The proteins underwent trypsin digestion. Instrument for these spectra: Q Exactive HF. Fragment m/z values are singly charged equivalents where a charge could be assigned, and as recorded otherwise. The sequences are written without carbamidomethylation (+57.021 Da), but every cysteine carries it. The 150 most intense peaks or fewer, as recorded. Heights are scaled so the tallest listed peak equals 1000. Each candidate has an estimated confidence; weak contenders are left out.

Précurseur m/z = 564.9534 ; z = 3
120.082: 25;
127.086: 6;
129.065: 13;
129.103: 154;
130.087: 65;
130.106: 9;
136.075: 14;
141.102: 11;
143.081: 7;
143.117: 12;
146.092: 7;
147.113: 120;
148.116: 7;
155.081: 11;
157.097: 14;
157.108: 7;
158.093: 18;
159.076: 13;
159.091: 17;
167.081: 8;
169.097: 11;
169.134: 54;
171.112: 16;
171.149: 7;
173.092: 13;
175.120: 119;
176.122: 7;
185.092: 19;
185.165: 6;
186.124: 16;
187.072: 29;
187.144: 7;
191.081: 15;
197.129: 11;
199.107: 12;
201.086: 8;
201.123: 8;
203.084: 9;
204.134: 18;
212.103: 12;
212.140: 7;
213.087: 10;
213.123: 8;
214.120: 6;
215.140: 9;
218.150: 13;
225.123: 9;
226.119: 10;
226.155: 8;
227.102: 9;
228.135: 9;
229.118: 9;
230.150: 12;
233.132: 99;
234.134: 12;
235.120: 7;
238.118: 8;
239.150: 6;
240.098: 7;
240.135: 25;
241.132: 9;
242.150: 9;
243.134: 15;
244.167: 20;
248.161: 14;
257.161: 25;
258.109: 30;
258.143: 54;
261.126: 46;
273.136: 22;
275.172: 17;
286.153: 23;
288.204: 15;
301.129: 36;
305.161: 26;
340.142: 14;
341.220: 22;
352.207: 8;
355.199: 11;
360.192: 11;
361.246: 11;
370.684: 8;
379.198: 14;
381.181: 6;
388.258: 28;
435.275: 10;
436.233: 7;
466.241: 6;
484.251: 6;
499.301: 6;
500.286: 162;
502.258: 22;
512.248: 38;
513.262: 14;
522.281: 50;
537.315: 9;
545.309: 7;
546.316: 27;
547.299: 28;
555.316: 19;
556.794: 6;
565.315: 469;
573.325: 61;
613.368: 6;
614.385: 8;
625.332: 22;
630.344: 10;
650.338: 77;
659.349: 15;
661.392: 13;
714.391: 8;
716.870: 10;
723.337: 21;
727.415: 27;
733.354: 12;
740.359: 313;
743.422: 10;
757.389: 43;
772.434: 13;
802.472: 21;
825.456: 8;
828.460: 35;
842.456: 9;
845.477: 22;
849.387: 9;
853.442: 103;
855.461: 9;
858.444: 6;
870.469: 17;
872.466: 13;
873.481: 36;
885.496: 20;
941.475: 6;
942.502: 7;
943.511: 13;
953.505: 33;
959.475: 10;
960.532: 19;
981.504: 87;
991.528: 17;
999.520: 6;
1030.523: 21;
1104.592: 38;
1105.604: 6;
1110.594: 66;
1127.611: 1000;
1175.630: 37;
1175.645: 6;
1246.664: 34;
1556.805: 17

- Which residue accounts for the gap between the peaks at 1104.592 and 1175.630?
  A difference of 71.038 is observed; it matches alanine (A), residue mass 71.037.

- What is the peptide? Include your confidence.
  M(ox)LGEAAGSGTTKPDLTK
Probability: 99%

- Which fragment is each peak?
  129.103 (y1-18), 130.087 (y1-17), 130.106 (y1-18 M+1), 147.113 (y1), 148.116 (y1 M+1), 197.129 (b2-64), 230.150 (y2-18), 233.132 (a2), 234.134 (a2 M+1), 248.161 (y2), 261.126 (b2), 361.246 (y3), 555.316 (y5-18), 573.325 (y5), 716.870 (y15^2), 802.472 (y7), 943.511 (y9-17), 960.532 (y9), 1104.592 (y11), 1105.604 (y11 M+1), 1175.630 (y12), 1246.664 (y13)

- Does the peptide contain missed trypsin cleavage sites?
  Missed sites: 0.

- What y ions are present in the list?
  y1, y2, y3, y5, y7, y9, y11, y12, y13 and y15.